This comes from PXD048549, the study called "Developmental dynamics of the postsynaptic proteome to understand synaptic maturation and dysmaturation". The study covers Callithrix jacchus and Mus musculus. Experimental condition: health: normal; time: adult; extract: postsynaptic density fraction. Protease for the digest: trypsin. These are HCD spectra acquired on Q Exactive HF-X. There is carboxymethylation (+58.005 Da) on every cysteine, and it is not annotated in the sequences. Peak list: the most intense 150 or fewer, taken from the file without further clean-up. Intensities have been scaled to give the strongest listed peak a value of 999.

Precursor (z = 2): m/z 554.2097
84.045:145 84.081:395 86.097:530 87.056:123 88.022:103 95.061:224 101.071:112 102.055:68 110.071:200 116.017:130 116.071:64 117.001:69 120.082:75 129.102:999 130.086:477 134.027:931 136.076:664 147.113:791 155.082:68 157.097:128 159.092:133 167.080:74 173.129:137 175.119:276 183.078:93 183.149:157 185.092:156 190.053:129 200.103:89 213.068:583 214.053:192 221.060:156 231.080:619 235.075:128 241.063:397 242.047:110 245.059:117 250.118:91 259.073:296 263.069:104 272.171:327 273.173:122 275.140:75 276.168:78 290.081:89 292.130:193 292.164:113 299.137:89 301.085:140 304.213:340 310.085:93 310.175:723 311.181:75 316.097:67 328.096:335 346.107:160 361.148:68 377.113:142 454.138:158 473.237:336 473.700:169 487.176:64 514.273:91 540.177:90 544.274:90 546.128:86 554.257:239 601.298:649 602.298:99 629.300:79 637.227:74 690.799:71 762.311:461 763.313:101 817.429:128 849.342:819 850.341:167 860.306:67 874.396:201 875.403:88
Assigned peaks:
ion	m/z
y1-18	129.102
a1	134.027
y7	849.342
y1	147.113
y2	310.175
Y immonium	136.076
y5	601.298
a2	231.080
y1-17	130.086
y6	762.311
b2-18	241.063
K-17 immonium	84.081
y3	473.237
b3-18	328.096
b2	259.073
int. GAY	292.130
y8^2	473.700
y7 iso1	850.341
b3	346.107
int. PS	185.092
int. SCGA	377.113
int. PS-28	157.097
y2-18	292.164
y6 iso1	763.313
y5 iso1	602.298
y4	544.274
int. CGA	290.081
b5-18	546.128
y2 iso1	311.181
int. PSCGAY	637.227
int. PS-18	167.080
Candidate: CPSCGAYYK
Posterior probability: 99%
Mods: only the fixed ones | Chemical formula: C47H66N10O17S2 | Share of listed intensity explained: 60% | Source protein: Cytochrome c oxidase subunit 5B, mitochondrial (COX5B, F7IRX3) | Protein's organism: Callithrix jacchus | Measured neutral mass: 1106.405 Da